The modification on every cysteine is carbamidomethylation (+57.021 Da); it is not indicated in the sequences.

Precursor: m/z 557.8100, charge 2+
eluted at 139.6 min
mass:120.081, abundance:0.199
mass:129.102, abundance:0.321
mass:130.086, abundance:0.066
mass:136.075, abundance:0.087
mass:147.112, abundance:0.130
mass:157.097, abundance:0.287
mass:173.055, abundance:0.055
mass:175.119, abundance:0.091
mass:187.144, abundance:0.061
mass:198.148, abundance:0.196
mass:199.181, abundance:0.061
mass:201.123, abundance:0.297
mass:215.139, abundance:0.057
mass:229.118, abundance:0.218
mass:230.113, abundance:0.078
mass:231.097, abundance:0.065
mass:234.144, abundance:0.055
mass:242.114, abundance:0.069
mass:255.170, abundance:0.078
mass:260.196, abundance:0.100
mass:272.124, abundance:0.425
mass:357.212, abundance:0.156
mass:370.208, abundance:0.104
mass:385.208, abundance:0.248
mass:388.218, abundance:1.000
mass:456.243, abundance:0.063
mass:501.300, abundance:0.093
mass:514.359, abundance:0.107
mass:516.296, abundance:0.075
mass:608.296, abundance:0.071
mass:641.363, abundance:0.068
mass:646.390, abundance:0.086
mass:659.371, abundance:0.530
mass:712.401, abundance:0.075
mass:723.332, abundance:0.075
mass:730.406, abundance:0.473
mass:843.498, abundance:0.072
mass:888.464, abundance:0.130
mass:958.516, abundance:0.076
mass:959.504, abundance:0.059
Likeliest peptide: (carb)-LDLAGTLPGSK
Reliability: very likely, 90%
Modified residues: carbamylation on the N-terminus
Formula: C48H83N13O17
Calculated mass: 1113.6030 Da
Precursor mass error: +2.2 ppm
Stretches of unproven order: G5-T6, P8-G9
Peak identities:
  129.102 a1
  130.086 y1-NH3
  147.112 y1
  157.097 b1
  187.144 internal-TL-CO
  201.123 internal-DL-CO
  215.139 internal-TL
  229.118 internal-DL
  230.113 internal-AGT
  234.144 y2
  242.114 internal-PGS
  272.124 b2
  357.212 a3
  370.208 y4-H2O
  385.208 b3
  388.218 y4
  456.243 b4
  501.300 y5
  641.363 y7-H2O
  659.371 y7
  712.401 y8-H2O
  730.406 y8
  843.498 y9
  958.516 y10

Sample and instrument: Sample species: Homo sapiens. Recorded for this sample: run type: fraction series; strain: HEK293; material: cells; dose: 250 µg peptide; fraction: 01. Proteins were proteolysed with trypsin. Dissociation method: HCD.